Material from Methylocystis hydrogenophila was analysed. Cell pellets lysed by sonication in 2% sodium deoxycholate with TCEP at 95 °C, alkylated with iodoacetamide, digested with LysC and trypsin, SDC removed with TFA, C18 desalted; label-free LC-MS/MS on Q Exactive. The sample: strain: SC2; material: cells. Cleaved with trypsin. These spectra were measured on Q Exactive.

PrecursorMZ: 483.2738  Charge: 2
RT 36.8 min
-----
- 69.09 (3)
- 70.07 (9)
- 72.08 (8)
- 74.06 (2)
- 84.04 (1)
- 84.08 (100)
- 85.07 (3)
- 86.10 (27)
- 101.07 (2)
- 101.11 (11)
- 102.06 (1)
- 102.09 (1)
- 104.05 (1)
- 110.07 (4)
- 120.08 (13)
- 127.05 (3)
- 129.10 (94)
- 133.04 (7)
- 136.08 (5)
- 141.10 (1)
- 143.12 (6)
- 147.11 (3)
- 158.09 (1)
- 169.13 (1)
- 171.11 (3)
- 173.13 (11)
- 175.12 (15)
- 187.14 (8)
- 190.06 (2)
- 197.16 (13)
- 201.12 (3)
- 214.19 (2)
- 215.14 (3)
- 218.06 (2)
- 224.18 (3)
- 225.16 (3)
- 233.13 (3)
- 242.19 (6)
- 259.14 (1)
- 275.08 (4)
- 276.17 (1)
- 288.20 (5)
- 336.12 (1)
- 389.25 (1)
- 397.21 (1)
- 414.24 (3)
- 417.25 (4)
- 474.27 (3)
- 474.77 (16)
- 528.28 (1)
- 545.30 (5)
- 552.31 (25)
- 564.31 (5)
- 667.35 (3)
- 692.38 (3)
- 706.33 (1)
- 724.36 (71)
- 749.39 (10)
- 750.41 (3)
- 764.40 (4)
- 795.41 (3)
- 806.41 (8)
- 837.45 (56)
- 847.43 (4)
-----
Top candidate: KLGDYLTR (secure)
Modifications: none
Elemental formula: C43H72N12O13
Explained intensity: 60%
Bonds covered: 7 of 7
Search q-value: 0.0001
Observed mass: 964.533 Da
Identified fragments: T immonium (74.06), K-NH3 immonium (84.08), L/I immonium (86.10), a1 (101.11), Y immonium (136.08), internal LG-CO (143.12), y1-NH3 (158.09), internal LG (171.11), y1 (175.12), internal LT-CO (187.14), a2 (214.19), internal LT (215.14), b2-H2O (224.18), b2-NH3 (225.16), b2 (242.19), y2-NH3 (259.14), y2 (276.17), internal GDY (336.12), y3 (389.25), b4-NH3 (397.21), b4 (414.24), precursor-H2O 2+ (474.27), precursor-NH3 2+ (474.77), y4 (552.31), y5 (667.35), y6 (724.36), y7 (837.45)